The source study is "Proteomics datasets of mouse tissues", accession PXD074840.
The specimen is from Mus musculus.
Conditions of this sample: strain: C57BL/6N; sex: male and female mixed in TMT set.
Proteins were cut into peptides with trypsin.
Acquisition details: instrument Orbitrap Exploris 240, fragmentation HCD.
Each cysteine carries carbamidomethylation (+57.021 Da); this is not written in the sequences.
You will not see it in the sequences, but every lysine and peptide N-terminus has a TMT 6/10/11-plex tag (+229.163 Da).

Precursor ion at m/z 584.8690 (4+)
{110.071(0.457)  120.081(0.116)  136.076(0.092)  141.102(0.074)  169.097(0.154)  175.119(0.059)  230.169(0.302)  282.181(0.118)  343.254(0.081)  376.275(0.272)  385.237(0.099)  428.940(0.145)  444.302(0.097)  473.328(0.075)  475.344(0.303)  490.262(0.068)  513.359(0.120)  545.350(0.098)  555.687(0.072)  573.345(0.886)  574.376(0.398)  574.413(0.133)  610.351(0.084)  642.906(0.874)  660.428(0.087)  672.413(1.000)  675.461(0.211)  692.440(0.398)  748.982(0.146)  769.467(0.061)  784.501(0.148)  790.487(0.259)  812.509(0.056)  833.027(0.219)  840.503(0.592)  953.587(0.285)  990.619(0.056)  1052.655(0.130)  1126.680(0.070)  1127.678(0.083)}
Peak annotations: {"376.275": "y1", "475.344": "y2", "574.413": "y3", "675.461": "y4", "790.487": "y5", "574.376": "y6^2+", "642.906": "y7^2+", "428.940": "y7^3+", "692.440": "y8^2+", "748.982": "y9^2+", "784.501": "y10^2+", "833.027": "y11^2+", "555.687": "y11^3+", "343.254": "b1", "444.302": "b2", "573.345": "b3", "672.413": "b4", "769.467": "b5", "840.503": "b6", "953.587": "b7", "1052.655": "b8", "545.350": "a3", "812.509": "a6", "141.102": "internal-PA-CO", "169.097": "internal-PA", "282.181": "internal-PAL", "610.351": "internal-HKD", "110.071": "immonium H", "230.169": "whole tag"}
Peptide call: LTEVPALVHKDTVVK, probability 0.99
Molecular formula: C99[13C]12H189N22[15N]3O28; Precursor error: +0.9 ppm; Intensity explained: 90%; Cleavages seen: 14 of 14; Protein match: Pregnancy zone protein (Pzp, Q61838); Protein positions: 899-913; Protein's organism: Mus musculus; Residues the ladder does not order: none